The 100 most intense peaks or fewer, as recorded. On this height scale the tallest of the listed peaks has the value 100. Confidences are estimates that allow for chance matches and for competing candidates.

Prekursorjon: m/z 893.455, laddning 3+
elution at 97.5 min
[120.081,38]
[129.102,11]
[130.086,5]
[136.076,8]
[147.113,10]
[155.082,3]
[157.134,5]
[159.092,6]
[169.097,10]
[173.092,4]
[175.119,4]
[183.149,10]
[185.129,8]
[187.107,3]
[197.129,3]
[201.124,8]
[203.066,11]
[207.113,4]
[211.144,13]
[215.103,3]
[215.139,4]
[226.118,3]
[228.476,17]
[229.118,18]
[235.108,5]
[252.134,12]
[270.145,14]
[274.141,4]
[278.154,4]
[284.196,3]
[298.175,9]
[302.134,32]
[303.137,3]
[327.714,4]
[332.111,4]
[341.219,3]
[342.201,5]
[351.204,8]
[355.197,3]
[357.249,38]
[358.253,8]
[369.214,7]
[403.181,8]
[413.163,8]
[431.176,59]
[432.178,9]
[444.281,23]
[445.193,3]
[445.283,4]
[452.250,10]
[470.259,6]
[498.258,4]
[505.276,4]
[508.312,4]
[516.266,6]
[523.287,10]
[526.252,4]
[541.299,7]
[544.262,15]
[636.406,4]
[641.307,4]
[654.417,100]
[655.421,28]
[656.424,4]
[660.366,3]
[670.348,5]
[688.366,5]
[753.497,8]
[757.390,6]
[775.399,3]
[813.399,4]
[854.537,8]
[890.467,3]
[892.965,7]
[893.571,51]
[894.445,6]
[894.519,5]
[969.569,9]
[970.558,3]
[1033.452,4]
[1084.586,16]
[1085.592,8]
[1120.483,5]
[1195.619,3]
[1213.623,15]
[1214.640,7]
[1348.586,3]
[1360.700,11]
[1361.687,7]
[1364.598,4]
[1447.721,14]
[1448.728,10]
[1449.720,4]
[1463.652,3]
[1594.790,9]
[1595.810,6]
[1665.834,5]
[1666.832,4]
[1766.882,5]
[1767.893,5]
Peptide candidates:
- SDVEIPATVTAFSFEDDTVPLSPLK | confident
Modified residues: none; Formula: C121H188N26O42; Theoretical neutral mass: 2677.3374 Da
Peak assignments:
y6	654.417
b4	431.176
immonium F	120.081
y3	357.249
b3	302.134
y6 M+1	655.421
y4	444.281
int. VE	229.118
y10	1084.586
b5	544.262
y11	1213.623
int. PAT	270.145
y13	1447.721
int. IP	211.144
int. PAT-H2O	252.134
y1-H2O	129.102
y12	1360.700
b2	203.066
y13 M+1	1448.728
y1	147.113
int. IP-CO	183.149
int. PA	169.097
b4 M+1	432.178
int. TVP	298.175
y9	969.569
a4	403.181
y10 M+1	1085.592
y8	854.537
int. TV	201.124
y7	753.497
b4-H2O	413.163
y3 M+1	358.253
int. PATVTA	541.299
int. PATV	369.214
a5	516.266
int. PATVT	470.259
y16	1766.882
int. FS	235.108
y1-NH3	130.086
int. VEI	342.201
y16 M+1	1767.893
y15	1665.834
y13 M+2	1449.720
y6-H2O	636.406
b5-H2O	526.252
y6(2+)	327.714
int. FS-CO	207.113
b6	641.307
int. AT	173.092
a3	274.141
y6 M+2	656.424
int. DDT	332.111
int. PLSPL	508.312
b8	813.399
y4 M+1	445.283
y15 M+1	1666.832
int. VP	197.129
int. AT-H2O	155.082
int. DV-CO	187.107
y11-H2O	1195.619
int. DV	215.103
b3 M+1	303.137

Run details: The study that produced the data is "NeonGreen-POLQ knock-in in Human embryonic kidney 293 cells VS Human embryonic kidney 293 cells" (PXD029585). The biological source of the sample is Homo sapiens. Conditions of this sample: strain: HEK-293T; material: nuclear extract; extract: mNeonGreen-Trap immunoprecipitation. The protease here was trypsin. Instrument: Orbitrap Exploris 480; fragmentation: HCD.